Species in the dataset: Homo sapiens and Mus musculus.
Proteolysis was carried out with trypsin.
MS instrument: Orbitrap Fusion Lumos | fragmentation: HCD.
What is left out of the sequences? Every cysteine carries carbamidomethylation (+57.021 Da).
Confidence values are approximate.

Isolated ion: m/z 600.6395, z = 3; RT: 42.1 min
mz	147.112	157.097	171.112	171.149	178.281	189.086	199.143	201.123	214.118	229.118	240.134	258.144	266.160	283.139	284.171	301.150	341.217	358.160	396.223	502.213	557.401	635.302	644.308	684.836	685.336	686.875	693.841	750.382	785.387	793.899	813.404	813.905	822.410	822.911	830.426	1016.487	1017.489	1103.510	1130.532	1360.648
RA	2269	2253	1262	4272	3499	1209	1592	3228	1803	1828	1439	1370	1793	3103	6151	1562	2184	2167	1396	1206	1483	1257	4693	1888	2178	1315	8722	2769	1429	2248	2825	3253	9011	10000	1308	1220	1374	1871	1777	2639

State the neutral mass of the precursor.
Multiplying (m/z − 1.00728) by 3 gives a neutral mass of 1798.897 Da.

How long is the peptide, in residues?
Peptide length = 15 residues.

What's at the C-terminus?
Lysine (K)

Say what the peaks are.
y1 147.11; y2 284.17; y10^2 644.31; y11^2 693.84; y12^2 750.38; y13^2 793.90; y14^2 822.41; b1 157.10; b2 214.12; b3 301.15; y2-H2O 266.16; y10-H2O^2 635.30; y11-H2O^2 684.84; y13-NH3^2 785.39; y14-H2O^2 813.40; b3-H2O 283.14; b4-H2O 396.22; int SL 201.12; int VE 229.12; int GSL-H2O 240.13; int GSL 258.14; y11-H2O^2+i 685.34; y14-H2O^2+i 813.91; y14^2+i 822.91

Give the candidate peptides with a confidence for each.
(carb)-LGSLVENNERVFDHK - 85%

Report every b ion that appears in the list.
b1, b2 and b3.

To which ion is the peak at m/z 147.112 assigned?
It is y1 at m/z 147.112: the last residue (K), charge 1+.